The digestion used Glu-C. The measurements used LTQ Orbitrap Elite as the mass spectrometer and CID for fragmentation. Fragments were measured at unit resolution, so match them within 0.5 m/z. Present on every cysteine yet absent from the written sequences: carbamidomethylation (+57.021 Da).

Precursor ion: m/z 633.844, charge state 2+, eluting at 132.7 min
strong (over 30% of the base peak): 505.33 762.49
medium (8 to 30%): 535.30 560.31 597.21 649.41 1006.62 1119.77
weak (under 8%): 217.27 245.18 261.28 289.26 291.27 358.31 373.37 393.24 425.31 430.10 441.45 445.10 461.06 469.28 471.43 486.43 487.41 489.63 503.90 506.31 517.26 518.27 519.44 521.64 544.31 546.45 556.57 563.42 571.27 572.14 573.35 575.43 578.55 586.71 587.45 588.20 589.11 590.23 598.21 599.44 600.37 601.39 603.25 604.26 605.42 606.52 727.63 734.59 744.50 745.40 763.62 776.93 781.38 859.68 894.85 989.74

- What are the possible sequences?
  1. QLMIYIPFLE 99%

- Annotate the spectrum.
  y2+ 261.28; b4-NH3+ 469.28; b4+ 486.43; y4+ 505.33; y4+ isotope 506.31; b5+ 649.41; b6-H2O+ 744.50; b6+ 762.49; b6+ isotope 763.62; y6+ 781.38; b8+ 1006.62; b9+ 1119.77

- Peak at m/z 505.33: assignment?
  The signal at m/z 505.33 is annotated y4+: the last 4 residues (PFLE), charge 1+.